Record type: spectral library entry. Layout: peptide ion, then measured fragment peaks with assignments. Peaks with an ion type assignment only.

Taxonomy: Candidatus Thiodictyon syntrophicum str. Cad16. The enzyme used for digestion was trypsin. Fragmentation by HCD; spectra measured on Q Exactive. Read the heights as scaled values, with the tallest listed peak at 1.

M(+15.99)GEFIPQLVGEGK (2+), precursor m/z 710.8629
'120.081','0.11' <imm F>
'129.102','0.06' <y(1)-H2O>
'141.066','0.09' <b(2)-CH4SO>
'147.113','0.02' <y(1)>
'204.134','0.08' <y(2)>
'205.064','0.34' <b(2)>
'226.118','0.09' <internal PQ>
'270.108','0.11' <b(3)-CH4SO>
'316.095','0.02' <b(3)-H2O>
'334.106','0.45' <b(3)>
'339.202','0.15' <internal IPQ>
'390.197','0.25' <y(4)>
'438.271','0.09' <internal PQLV>
'447.223','0.02' <internal GEFI>
'453.181','0.04' <a(4)>
'463.164','0.03' <b(4)-H2O>
'481.173','0.24' <b(4)>
'489.266','0.10' <y(5)>
'530.259','0.07' <b(5)-CH4SO>
'602.353','0.13' <y(6)>
'624.334','0.09' <internal PQLVGE>
'628.343','0.02' <y(12)-H2O²⁺>
'809.450','0.02' <y(8)-H2O>
'827.461','1.00' <y(8)>
'940.545','0.10' <y(9)>
'1087.612','0.16' <y(10)>
Match probability: 99%